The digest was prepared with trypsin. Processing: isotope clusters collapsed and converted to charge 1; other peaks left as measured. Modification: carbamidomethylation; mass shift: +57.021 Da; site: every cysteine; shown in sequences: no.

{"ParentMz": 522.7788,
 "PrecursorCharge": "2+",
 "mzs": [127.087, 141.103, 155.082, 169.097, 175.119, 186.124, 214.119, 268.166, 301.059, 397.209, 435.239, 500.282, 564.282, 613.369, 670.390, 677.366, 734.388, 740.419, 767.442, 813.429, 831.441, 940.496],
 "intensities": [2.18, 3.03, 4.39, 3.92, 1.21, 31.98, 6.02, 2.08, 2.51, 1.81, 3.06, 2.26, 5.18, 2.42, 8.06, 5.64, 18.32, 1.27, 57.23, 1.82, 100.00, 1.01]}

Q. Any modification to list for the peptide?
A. Yes. What should be reported: oxidation on M8.

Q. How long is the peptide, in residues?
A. A total of 9 residues.

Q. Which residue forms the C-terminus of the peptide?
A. Residue: arginine (R).

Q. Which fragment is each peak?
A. 175.119 -> y1 +R | 435.239 -> y3 +IM(ox) | 564.282 -> y4 +E | 677.366 -> y5 +L | 734.388 -> y6 +G | 831.441 -> y7 +P | 214.119 -> b2 +NV | 500.282 -> y4-CH4SO | 613.369 -> y5-CH4SO | 670.390 -> y6-CH4SO | 767.442 -> y7-CH4SO | 813.429 -> y7-H2O | 186.124 -> a2 | 127.087 -> int. PG-CO | 155.082 -> int. PG | 268.166 -> int. PGL | 397.209 -> int. PGLE

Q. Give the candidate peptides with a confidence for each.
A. NVPGLEIM(ox)R, confident

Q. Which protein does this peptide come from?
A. Uncharacterized protein LOC113499552 (LOC113499552, A0A7E5W5V6, Trichoplusia ni), residues 201 to 209.

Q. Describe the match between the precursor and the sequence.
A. The computed m/z is 522.7790; the error is therefore -0.3 ppm.

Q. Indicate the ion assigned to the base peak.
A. m/z: 831.441 | Ion: y7 | Description: the last 7 residues (PGLEIMR), charge 1+